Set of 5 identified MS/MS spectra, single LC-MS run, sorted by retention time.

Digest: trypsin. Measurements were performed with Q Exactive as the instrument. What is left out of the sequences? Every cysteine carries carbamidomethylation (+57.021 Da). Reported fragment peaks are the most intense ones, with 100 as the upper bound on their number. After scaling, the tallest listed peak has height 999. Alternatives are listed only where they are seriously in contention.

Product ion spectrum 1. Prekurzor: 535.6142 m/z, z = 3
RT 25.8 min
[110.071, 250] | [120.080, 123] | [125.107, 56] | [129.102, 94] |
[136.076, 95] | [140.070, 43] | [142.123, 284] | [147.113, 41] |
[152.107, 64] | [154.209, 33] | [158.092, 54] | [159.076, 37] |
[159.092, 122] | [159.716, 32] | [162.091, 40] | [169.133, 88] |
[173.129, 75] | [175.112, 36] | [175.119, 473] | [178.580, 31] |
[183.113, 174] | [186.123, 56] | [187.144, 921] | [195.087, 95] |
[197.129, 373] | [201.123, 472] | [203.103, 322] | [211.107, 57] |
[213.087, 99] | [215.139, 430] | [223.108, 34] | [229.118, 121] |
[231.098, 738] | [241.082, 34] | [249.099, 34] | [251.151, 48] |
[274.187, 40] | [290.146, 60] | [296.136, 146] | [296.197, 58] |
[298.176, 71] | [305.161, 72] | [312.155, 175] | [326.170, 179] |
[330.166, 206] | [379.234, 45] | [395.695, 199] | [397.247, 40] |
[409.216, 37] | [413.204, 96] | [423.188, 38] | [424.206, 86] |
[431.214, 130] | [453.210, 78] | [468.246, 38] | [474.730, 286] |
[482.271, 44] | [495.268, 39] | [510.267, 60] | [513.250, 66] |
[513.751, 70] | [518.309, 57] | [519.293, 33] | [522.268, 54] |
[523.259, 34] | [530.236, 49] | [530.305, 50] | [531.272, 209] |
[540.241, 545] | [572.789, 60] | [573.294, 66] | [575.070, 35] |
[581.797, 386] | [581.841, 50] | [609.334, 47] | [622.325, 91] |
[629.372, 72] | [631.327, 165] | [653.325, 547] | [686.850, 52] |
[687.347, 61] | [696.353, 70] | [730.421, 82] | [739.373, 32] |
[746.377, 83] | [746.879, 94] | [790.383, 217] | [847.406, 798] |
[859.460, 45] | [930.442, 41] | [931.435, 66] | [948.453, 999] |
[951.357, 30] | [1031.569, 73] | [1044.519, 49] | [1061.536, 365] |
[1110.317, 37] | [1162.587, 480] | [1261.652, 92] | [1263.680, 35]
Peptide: ITEVTLTGHISYDR (confidence 99%)
Explained intensity: 81%
Fragment ions:
- 110.071: Imm-H
- 136.076: Imm-Y
- 158.092: y1-17
- 159.076: int. TG
- 173.129: int. VT-28
- 175.119: y1
- 183.113: int. VT-18
- 187.144: a2
- 195.087: int. GH
- 197.129: b2-18
- 201.123: int. VT
- 203.103: int. TE-28
- 211.107: int. EV-18
- 213.087: int. TE-18
- 215.139: b2
- 229.118: int. EV
- 231.098: int. TE
- 251.151: int. HI
- 290.146: y2
- 296.136: int. TGH
- 312.155: int. TEV-18
- 326.170: b3-18
- 330.166: int. TEV
- 395.695: y6^2
- 409.216: int. LTGH
- 424.206: y7^2
- 431.214: int. TEVT
- 453.210: y3
- 474.730: y8^2
- 522.268: y9-18^2
- 531.272: y9^2
- 540.241: y4
- 572.789: y10-18^2
- 573.294: y10-18^2 M+1
- 581.797: y10^2
- 622.325: y11-18^2
- 631.327: y11^2
- 653.325: y5
- 686.850: y12-18^2
- 687.347: y12-18^2 M+1
- 746.377: y13^2
- 746.879: y13^2 M+1
- 790.383: y6
- 847.406: y7
- 930.442: y8-18
- 931.435: y8-17
- 948.453: y8
- 1044.519: y9-17
- 1061.536: y9
- 1162.587: y10
- 1261.652: y11

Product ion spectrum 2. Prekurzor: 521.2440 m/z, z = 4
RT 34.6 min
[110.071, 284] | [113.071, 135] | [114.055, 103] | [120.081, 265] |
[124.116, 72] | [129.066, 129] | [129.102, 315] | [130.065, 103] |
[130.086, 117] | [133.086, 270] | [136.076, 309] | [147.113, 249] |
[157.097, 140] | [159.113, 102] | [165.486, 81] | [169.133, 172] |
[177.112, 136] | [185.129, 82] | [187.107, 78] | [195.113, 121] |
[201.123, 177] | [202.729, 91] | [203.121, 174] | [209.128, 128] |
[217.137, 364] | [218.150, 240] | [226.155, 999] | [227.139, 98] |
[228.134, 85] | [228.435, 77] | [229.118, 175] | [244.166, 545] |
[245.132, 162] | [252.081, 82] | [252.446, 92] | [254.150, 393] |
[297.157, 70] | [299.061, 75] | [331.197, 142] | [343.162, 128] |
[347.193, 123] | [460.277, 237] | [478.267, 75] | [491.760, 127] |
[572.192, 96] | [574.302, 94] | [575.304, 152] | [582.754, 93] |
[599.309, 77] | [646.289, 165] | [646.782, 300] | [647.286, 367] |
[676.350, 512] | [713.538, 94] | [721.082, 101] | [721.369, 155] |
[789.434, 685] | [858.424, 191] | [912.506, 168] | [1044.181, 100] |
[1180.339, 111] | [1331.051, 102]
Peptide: IMVGADSVQCYHFGWSPK (confidence 90%)
Explained intensity: 48%
Fragment ions:
- 110.071: Imm-H
- 120.081: Imm-F
- 129.102: y1-18
- 130.086: y1-17
- 136.076: Imm-Y
- 147.113: y1
- 157.097: y3-18^2
- 217.137: a2
- 226.155: y2-18
- 227.139: y2-17
- 228.134: int. VGA
- 244.166: y2
- 245.132: b2
- 331.197: y3
- 343.162: int. VGAD
- 574.302: y5
- 582.754: y9-17^2
- 646.289: y10-18^2
- 646.782: y10-17^2
- 647.286: y10-17^2 M+1
- 721.369: y6
- 858.424: y7

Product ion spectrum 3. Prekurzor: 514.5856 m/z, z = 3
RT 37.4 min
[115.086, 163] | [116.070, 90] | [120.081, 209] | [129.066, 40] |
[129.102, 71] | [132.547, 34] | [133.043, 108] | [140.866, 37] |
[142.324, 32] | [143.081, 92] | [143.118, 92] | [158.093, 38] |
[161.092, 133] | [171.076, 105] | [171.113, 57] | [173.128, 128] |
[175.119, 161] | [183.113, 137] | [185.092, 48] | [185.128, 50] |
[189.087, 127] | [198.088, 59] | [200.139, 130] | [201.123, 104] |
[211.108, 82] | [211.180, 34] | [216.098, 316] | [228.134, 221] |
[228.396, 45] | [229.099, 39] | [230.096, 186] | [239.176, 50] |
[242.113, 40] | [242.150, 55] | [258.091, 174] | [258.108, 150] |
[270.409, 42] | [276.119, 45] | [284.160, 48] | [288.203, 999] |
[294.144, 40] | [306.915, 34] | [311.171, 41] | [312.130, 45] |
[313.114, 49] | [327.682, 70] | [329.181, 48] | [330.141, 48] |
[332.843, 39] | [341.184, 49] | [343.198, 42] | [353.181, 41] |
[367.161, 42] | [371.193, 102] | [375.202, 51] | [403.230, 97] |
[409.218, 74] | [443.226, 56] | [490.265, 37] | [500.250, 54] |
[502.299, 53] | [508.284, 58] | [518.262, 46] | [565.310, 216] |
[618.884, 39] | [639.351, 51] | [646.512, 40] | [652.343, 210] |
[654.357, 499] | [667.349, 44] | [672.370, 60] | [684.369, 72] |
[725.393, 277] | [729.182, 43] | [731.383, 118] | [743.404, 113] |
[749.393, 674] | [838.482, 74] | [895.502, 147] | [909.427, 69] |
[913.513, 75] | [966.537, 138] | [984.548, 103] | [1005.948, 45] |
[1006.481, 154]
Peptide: STSLFPCPSGVFSR (confidence 99%)
Explained intensity: 32%
Fragment ions:
- 120.081: Imm-F
- 133.043: Imm-C(cam)
- 158.093: y1-17
- 161.092: a2
- 171.076: b2-18
- 175.119: y1
- 189.087: b2
- 242.113: int. PSG
- 258.108: b3-18
- 276.119: b3
- 341.184: int. PSGV
- 371.193: b4-18
- 375.202: y7^2
- 409.218: y3
- 508.284: y4
- 518.262: b5-18
- 565.310: y5
- 652.343: y6
- 731.383: y7-18
- 749.393: y7
- 909.427: y8
- 1006.481: y9

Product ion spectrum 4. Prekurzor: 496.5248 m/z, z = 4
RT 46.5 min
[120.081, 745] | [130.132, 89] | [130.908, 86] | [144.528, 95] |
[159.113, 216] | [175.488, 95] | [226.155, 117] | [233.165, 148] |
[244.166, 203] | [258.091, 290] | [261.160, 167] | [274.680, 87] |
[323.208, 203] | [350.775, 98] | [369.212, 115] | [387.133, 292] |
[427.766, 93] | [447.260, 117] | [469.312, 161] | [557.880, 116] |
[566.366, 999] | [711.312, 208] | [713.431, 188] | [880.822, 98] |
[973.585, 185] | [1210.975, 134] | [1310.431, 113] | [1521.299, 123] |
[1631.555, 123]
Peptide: CPEPLGGLSVFIFPPKPK (confidence 90%)
Explained intensity: 71%
Fragment ions:
- 120.081: Imm-F
- 226.155: y2-18
- 233.165: int. FI-28
- 244.166: y2
- 258.091: b2
- 261.160: int. FI
- 323.208: int. PPK
- 387.133: b3
- 447.260: int. LSVF
- 469.312: y4
- 566.366: y5
- 711.312: b7
- 713.431: y6
- 973.585: y8

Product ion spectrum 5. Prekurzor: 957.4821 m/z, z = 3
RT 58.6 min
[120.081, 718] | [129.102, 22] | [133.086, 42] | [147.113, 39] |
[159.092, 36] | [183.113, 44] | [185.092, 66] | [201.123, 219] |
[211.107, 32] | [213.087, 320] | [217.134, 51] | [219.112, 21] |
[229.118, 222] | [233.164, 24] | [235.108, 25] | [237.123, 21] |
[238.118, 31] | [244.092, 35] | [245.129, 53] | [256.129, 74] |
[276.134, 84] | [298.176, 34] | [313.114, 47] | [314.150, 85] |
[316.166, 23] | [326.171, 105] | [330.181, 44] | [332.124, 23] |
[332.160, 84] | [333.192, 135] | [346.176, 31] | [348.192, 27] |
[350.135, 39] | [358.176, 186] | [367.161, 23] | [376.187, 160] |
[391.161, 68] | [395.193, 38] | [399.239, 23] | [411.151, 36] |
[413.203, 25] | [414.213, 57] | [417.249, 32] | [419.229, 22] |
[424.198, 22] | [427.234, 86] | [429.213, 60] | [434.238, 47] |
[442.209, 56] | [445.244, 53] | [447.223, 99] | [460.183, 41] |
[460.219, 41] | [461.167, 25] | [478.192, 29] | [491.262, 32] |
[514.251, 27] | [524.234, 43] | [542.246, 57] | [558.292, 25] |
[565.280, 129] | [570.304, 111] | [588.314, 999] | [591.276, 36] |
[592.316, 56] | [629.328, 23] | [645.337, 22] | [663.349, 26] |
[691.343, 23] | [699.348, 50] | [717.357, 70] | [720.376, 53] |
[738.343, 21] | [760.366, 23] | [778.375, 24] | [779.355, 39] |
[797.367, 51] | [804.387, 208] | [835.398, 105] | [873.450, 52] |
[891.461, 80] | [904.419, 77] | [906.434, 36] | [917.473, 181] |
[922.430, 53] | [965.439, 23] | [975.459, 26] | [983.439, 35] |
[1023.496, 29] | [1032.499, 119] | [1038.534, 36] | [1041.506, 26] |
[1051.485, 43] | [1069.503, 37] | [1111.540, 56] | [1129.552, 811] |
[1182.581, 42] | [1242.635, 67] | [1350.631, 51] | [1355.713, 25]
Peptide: EVFAPFSIFQDSFLIPDISEPGTWK (confidence 99%)
Explained intensity: 81%
Fragment ions:
- 120.081: Imm-F
- 129.102: y1-18
- 147.113: y1
- 159.092: Imm-W
- 185.092: int. PD-28
- 201.123: a2
- 211.107: b2-18
- 213.087: int. PD
- 217.134: int. PF-28
- 219.112: int. FA
- 229.118: b2
- 235.108: int. FS
- 238.118: int. PGT-18
- 244.092: int. QD
- 245.129: int. PF
- 256.129: int. PGT
- 276.134: int. FQ
- 314.150: int. PFS-18
- 316.166: y2-17
- 326.171: int. IPD
- 332.124: int. DSF-18
- 332.160: int. PFS
- 333.192: y2
- 348.192: a3
- 350.135: int. DSF
- 358.176: b3-18
- 376.187: b3
- 391.161: int. FQD
- 413.203: int. PDIS
- 419.229: a4
- 429.213: b4-18
- 434.238: y3
- 442.209: int. PGTW
- 445.244: int. PFSI
- 447.223: b4
- 478.192: int. FQDS
- 491.262: y4
- 542.246: int. PDISE
- 565.280: y10^2
- 570.304: y5-18
- 588.314: y5
- 592.316: int. PFSIF
- 663.349: a6
- 691.343: b6
- 699.348: y6-18
- 717.357: y6
- 720.376: int. PFSIFQ
- 760.366: b7-18
- 778.375: b7
- 804.387: y7
- 873.450: b8-18
- 891.461: b8
- 917.473: y8
- 1032.499: y9
- 1038.534: b9
- 1111.540: y10-18
- 1129.552: y10
- 1242.635: y11
- 1350.631: b12-18
- 1355.713: y12